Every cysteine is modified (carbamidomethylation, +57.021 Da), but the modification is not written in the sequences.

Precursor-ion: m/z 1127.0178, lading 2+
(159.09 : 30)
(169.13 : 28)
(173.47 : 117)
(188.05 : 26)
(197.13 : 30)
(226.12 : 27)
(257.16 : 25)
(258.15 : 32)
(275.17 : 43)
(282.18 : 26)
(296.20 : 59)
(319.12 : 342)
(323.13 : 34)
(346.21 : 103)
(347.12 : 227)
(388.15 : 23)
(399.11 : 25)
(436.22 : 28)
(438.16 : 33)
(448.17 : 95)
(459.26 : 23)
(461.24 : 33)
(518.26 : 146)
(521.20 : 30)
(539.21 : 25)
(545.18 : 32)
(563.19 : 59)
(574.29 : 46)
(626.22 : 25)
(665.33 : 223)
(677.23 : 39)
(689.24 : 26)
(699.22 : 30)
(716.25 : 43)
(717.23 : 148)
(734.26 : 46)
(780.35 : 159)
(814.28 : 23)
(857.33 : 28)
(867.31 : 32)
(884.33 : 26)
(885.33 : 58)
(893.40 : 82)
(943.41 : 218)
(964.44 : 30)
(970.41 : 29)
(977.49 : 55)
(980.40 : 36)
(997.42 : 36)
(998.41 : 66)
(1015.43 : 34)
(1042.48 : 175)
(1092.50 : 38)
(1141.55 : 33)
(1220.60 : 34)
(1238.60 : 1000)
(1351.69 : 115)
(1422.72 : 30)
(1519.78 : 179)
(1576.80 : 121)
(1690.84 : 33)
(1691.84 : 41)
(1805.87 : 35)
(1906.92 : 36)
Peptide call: CWTDNGPALPVVYDFGDAQK
Match confidence: 0.70
Not ruled out: CWTDNGPAIPVVYDFGDAQK (0.25)
I/L variants: identical fragment masses.
Labelled peaks for the leading candidate: W immonium = 159.09, int. PV-CO = 169.13, int. PV = 197.13, int. GPA = 226.12, y2-H2O = 257.16, y2-NH3 = 258.15, y2 = 275.17, int. PAL = 282.18, int. PVV = 296.20, a2 = 319.12, y3 = 346.21, b2 = 347.12, int. TDNG = 388.15, b3 = 448.17, int. PVVY = 459.26, y4 = 461.24, y5 = 518.26, b4-H2O = 545.18, b4 = 563.19, int. PVVYD = 574.29, y6 = 665.33, b5 = 677.23, b6-H2O = 716.25, b6-NH3 = 717.23, b6 = 734.26, y7 = 780.35, b7-NH3 = 814.28, b8-H2O = 884.33, b8-NH3 = 885.33, y8 = 943.41, b9-H2O = 997.42, b9-NH3 = 998.41, b9 = 1015.43, y9 = 1042.48, y10 = 1141.55, y11-H2O = 1220.60, y11 = 1238.60, y12 = 1351.69, y13 = 1422.72, y14 = 1519.78, y15 = 1576.80, y16 = 1690.84, y16 isotope = 1691.84, y17 = 1805.87, y18 = 1906.92

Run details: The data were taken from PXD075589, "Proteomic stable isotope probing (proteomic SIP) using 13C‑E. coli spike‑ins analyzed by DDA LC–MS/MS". Sample conditions: organism: mouse gut microbiome with Escherichia coli spike-in; material: feces peptides spiked with E. coli peptides; treatment: 13C-labeled E. coli peptide spike-in; dose: 2 atom% 13C. The proteins underwent trypsin digestion. Instrument and fragmentation method: Orbitrap Fusion, HCD.